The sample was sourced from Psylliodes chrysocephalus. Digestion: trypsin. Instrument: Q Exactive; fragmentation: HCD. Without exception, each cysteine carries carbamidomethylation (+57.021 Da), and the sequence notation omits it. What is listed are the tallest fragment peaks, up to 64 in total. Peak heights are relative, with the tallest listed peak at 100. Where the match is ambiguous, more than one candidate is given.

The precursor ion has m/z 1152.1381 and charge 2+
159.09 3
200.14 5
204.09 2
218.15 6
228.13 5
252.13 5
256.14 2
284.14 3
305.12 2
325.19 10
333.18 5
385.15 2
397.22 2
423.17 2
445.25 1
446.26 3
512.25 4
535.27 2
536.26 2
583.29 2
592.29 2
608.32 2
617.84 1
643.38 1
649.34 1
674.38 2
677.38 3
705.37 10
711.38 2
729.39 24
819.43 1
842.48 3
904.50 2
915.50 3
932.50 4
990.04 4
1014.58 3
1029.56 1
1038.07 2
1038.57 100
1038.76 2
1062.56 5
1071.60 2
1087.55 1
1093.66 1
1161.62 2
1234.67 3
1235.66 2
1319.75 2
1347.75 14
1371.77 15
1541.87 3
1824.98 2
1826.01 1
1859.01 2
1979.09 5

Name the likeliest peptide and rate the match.
1. NLPPGPWGLPIVGYLPWLDAK (0.99)

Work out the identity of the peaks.
1038.57 y19++ | 729.39 y6 | 1371.77 y12 | 325.19 b3 | 218.15 y2 | 200.14 a2 | 1979.09 y18 | 228.13 b2 | 1062.56 y9 | 252.13 int. PPG | 333.18 y3 | 990.04 y18++ | 512.25 int. PWLD | 932.50 b9 | 446.26 y4 | 677.38 y12-H2O++ | 842.48 y7 | 1541.87 y14 | 159.09 W immonium | 284.14 int. PW | 608.32 int. PGPWGL | 1161.62 y10 | 583.29 int. PWLDA | 535.27 int. PPGPW | 904.50 y16-NH3++ | 592.29 int. PPGPWG | 397.22 int. LPW | 256.14 int. PW-CO | 711.38 y6-H2O | 1029.56 b10 | 643.38 int. PIVGYL

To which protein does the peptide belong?
Cytochrome P450 (PSYICH_LOCUS2722, A0A9P0CD34), residues 39 to 59.

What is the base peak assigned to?
m/z 1038.57 is y19++: the last 19 residues (PPGPWGLPIVGYLPWLDAK), charge 2+.